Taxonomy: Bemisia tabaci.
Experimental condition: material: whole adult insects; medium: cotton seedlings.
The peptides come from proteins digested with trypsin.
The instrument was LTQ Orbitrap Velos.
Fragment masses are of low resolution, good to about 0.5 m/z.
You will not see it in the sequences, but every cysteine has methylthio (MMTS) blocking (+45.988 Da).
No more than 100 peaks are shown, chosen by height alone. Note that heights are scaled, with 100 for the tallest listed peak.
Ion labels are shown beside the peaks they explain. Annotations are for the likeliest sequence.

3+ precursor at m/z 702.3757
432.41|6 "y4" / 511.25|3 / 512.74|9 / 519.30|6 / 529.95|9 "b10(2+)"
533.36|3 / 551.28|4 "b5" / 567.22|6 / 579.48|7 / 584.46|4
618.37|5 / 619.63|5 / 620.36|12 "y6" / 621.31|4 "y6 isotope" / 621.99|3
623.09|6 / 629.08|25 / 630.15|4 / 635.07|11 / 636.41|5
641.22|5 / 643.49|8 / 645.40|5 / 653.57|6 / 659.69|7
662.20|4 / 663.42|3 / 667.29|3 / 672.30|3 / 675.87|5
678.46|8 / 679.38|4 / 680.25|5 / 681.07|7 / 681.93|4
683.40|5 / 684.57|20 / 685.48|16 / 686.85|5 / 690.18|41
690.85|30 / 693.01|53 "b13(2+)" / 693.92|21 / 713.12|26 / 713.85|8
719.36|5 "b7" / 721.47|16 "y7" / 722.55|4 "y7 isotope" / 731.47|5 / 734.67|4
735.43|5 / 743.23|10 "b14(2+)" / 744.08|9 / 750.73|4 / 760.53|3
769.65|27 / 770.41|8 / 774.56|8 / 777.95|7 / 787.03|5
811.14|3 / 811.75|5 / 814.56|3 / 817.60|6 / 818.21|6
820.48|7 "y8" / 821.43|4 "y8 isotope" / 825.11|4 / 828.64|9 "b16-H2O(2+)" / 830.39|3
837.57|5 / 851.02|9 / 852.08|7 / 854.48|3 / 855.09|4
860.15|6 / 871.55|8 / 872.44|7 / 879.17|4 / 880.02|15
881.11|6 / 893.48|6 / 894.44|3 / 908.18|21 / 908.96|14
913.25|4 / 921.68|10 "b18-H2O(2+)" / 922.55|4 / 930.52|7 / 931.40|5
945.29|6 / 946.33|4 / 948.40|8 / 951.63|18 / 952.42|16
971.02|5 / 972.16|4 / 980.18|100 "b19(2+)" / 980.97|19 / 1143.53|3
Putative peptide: HAENVPAPELVQVTSTSVVK (prob. 0.99)
Modified residues: none
Chemical formula: C92H153N25O31
Monoisotopic mass: 2104.1164 Da
Precursor error: -5.3 ppm
Backbone bonds with an ion: 8 of 19
Protein: protein disulfide-isomerase (BEMITA_LOCUS8175, A0A9P0ADP1)
Neutral mass: 2104.105 Da